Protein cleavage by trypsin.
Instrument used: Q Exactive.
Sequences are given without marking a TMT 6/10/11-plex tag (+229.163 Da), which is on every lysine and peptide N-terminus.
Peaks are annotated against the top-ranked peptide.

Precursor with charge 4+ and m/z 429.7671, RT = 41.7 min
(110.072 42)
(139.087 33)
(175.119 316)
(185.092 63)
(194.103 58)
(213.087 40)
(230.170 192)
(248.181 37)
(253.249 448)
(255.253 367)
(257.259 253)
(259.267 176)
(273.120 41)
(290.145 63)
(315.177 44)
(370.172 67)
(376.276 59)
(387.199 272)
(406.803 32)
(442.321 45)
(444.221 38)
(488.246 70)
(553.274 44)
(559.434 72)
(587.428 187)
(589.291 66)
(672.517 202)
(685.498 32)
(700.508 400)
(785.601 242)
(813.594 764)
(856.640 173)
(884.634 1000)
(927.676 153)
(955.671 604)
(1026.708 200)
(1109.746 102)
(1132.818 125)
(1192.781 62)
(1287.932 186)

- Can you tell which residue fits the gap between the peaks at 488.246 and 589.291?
  Here the gap is 101.045, a match for threonine (T) with its residue mass of 101.048.

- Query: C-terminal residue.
  Residue: arginine (R).

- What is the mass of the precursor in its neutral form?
  Applying (m/z − 1.00728) × 4 yields 1715.039 Da.

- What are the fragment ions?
  175.119 y1 +R; 290.145 y2 +D; 387.199 y3 +P; 194.103 y3^2+; 488.246 y4 +T; 589.291 y5 +T; 587.428 b1 +K; 700.508 b2 +L; 813.594 b3 +L; 884.634 b4 +A; 955.671 b5 +A; 1026.708 b6 +A; 273.120 y2-17; 370.172 y3-17; 1109.746 b7-18; 559.434 a1; 672.517 a2; 785.601 a3; 856.640 a4; 927.676 a5; 185.092 internal-PD-28; 213.087 internal-PD; 230.170 whole tag

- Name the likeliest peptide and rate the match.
  KLLAAATTTPDR, very high, 99%